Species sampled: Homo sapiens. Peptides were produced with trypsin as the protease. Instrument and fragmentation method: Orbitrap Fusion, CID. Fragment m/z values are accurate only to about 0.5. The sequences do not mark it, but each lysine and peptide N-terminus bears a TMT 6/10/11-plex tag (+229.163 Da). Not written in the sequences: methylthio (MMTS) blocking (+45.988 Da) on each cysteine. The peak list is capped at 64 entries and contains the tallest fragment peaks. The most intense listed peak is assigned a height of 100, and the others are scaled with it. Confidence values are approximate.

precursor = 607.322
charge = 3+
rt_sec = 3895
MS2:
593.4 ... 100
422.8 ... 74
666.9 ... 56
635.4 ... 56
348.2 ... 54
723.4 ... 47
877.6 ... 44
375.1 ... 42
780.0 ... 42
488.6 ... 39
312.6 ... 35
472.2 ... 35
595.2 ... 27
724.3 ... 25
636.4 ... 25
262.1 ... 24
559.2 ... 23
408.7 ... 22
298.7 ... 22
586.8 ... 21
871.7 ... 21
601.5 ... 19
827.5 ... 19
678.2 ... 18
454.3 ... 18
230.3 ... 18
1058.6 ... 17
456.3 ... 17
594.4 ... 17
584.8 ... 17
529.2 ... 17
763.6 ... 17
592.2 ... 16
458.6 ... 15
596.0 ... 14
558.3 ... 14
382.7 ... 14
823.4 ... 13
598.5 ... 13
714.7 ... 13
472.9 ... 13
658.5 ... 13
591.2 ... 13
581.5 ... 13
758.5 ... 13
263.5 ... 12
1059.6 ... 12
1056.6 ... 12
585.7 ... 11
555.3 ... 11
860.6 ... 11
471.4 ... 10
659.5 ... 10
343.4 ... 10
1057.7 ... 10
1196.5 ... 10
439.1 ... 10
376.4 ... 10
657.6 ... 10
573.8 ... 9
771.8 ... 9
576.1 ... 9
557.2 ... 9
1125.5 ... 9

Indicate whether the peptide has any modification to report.
No, there is none to report.

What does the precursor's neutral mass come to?
The value is 1818.944 Da, the product of (m/z − 1.00728) and 3.

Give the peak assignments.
{"y2": 262.1, "b3 2+": 263.5, "b4 2+": 312.6, "b5 2+": 348.2, "y3": 375.1, "b6 2+": 422.8, "b2": 454.3, "y4-NH3": 471.4, "b7 2+": 472.2, "y8 2+ or y4": 488.6, "b8 2+": 529.2, "b9 2+": 593.4, "p-H2O 3+": 601.5, "y5": 635.4, "y5 13C": 636.4, "b10 2+": 666.9, "b11 2+": 723.4, "y6": 763.6, "b12 2+": 780.0, "b13 2+": 823.4, "y7": 877.6, "y9": 1125.5, "y10": 1196.5}

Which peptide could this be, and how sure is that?
SHAVACVNQFIISR
Confidence: 0.99